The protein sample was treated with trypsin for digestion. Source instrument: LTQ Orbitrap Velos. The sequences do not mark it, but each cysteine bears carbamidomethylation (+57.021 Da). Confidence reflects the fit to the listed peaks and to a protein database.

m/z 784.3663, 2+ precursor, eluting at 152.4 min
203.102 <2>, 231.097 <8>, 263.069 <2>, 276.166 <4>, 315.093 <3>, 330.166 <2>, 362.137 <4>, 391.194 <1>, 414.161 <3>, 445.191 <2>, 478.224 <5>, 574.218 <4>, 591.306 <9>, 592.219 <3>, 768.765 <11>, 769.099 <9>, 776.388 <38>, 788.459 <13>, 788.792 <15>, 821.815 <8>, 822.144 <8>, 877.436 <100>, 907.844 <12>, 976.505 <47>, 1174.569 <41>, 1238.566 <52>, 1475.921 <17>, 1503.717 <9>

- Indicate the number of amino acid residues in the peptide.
  14 residues long.

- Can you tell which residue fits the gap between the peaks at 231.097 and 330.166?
  Observed difference: 99.069. Matching residue: valine (V). Residue mass: 99.068.

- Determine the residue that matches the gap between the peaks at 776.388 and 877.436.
  A gap of 101.048 fits threonine (T), residue mass 101.048.

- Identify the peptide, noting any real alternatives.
    TEVDM(ox)VTGQLSDTR	0.99

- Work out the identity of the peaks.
  203.102 [a2]; 231.097 [b2]; 263.069 [int(DM(ox))]; 276.166 [y2]; 330.166 [b3]; 362.137 [int(VDM(ox))]; 391.194 [y3]; 445.191 [b4]; 478.224 [y4]; 574.218 [b5-18]; 591.306 [y5]; 776.388 [y7]; 877.436 [y8]; 976.505 [y9]; 1174.569 [y11-64]; 1238.566 [y11]

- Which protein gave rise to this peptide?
  DNA damage-binding protein 1 (LOC112293873, A9TB22), residues 673 to 686 (not unique: other genes encoding it, 2).

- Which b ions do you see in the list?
  b2, b3 and b4.

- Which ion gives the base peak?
  That's y8 at m/z 877.436, in other words the last 8 residues (TGQLSDTR), charge 1+.